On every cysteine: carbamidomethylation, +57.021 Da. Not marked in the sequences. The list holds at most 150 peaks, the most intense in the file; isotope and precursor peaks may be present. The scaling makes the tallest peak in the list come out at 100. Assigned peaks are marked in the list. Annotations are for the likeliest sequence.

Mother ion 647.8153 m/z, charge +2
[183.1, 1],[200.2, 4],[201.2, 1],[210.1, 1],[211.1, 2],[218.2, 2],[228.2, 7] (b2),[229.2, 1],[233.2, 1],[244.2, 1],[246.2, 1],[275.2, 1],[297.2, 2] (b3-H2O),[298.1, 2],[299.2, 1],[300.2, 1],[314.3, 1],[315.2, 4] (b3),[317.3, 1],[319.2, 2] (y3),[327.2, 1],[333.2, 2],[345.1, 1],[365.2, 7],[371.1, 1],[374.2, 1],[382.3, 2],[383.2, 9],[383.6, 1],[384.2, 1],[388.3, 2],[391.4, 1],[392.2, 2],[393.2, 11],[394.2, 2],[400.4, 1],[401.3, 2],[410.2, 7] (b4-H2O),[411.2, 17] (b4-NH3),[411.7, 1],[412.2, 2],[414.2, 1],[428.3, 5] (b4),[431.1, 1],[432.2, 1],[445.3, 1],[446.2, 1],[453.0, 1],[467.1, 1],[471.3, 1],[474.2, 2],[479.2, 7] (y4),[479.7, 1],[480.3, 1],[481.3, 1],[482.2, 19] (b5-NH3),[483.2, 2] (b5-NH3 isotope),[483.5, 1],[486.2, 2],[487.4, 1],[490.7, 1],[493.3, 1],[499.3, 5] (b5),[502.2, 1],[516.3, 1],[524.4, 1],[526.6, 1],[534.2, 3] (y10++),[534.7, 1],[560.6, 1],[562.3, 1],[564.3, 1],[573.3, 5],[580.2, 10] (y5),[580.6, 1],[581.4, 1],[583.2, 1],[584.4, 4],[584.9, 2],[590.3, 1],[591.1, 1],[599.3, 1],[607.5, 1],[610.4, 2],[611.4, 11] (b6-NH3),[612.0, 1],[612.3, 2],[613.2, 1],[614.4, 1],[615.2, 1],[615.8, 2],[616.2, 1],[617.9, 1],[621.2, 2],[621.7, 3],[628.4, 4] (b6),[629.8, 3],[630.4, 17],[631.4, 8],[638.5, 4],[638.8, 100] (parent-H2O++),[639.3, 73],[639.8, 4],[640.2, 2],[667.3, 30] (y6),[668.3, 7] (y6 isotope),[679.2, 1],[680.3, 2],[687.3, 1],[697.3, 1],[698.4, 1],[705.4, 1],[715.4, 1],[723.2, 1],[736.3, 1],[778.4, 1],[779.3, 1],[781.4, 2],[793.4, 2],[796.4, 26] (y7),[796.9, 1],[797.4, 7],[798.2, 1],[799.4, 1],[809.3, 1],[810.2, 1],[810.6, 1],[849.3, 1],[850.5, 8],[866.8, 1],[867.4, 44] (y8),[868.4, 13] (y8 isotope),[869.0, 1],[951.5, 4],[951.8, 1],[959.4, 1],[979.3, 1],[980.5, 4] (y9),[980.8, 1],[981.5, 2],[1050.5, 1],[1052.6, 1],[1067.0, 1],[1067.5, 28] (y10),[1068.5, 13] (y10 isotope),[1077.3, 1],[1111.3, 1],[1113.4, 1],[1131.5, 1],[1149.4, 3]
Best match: QVSIAESTCTAK
Certainty: confident, 99%
Could also be: none
Mods: only the fixed ones
Mass error: -5.7 ppm
Backbone bonds with an ion: 8 of 11
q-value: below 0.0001
Protein's organism: Prymnesium parvum
Observed mass: 1293.616 Da

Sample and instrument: This one is from Prymnesium parvum. Recorded for this sample: strain: 12B1; material: lyophilized cell pellet; extract: tryptic peptides (urea/SDS lysate). Peptides were produced with trypsin as the protease. Spectra from Orbitrap Fusion, fragmentation method CID. Expect fragment mass errors of up to 0.5 m/z.